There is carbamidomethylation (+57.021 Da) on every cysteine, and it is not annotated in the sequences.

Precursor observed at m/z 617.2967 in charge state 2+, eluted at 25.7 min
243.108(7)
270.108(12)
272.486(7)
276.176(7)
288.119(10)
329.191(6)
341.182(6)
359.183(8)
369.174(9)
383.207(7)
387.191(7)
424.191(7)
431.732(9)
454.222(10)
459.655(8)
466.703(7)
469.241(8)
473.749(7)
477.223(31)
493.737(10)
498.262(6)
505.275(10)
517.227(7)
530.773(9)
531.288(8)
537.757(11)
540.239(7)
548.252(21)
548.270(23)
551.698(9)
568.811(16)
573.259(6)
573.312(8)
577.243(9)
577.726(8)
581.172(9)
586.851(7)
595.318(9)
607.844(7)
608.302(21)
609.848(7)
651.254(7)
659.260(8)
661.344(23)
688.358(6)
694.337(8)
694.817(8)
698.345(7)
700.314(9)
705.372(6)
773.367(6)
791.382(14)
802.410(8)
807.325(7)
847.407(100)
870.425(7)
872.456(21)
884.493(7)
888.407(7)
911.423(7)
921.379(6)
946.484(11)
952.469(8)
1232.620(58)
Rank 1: GETVGEIAACAR
Confidence: 90%
Close rivals: none in contention
Calculated monoisotopic mass: 1232.5819 Da | Precursor error: -2.5 ppm | Explained intensity: 36% | Backbone bonds with an ion: 5 of 11 | Protein match: Anthranilate phosphoribosyltransferase (trpD, B8GWP8) | Residues: 51-62 | Measured neutral mass: 1232.579 Da | Stretches of unproven order: G1-T3, G5-E6, A9-R12
Ion assignments: y8+ (847.407), y4+ (477.223), y6+ (661.344), y5+ (548.270), precursor-H2O++ (608.302), b3-H2O+ (270.108), y9+ (946.484), b3+ (288.119), b4-H2O+ (369.174), y9++ (473.749), b4+ (387.191), b6+ (573.259), y7-NH3+ (773.367)

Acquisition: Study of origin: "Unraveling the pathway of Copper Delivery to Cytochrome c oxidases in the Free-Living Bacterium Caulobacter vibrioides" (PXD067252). Organism(s): Caulobacter vibrioides NA1000. The sample: strain: NA1000; material: whole cells. Proteolytic enzyme: trypsin. The measurements were made on timsTOF Pro.